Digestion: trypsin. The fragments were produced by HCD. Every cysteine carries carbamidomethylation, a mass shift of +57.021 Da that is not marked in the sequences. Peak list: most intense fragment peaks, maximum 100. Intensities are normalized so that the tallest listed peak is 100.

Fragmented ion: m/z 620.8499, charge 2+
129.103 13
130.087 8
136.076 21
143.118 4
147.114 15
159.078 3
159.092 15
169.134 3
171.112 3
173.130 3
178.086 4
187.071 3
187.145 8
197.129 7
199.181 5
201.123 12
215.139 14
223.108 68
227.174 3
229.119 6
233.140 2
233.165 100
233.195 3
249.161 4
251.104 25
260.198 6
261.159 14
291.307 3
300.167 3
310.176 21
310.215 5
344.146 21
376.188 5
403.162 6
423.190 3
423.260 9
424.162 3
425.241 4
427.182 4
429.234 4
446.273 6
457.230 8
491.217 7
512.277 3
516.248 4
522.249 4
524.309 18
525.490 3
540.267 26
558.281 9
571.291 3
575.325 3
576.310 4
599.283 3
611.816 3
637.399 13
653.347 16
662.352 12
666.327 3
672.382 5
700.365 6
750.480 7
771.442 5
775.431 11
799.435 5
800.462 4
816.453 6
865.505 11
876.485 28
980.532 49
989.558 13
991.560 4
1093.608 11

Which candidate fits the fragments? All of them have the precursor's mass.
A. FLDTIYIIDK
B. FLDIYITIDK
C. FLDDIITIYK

FLDDIITIYK, listed as C. The counts of b and y ions that match are 6 for A, 6 for B and 12 for C.

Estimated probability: 99%
Peak annotations: 233.17 a2+; 980.53 y8+; 310.18 y2+; 136.08 imm(Y); 344.15 LDD internal; 524.31 y4+; 147.11 y1+; 261.16 b2+; 215.14 IT internal; 129.10 y1-H2O+; 637.40 y5+; 201.12 LD-CO internal; 1093.61 y9+; 865.51 y7+; 423.26 y3+; 457.23 LDDI internal; 130.09 y1-NH3+; 187.15 IT-CO internal; 750.48 y6+; 491.22 b4+; 197.13 IT-H2O internal; 229.12 LD internal; 199.18 II-CO internal; 376.19 b3+; 227.17 II internal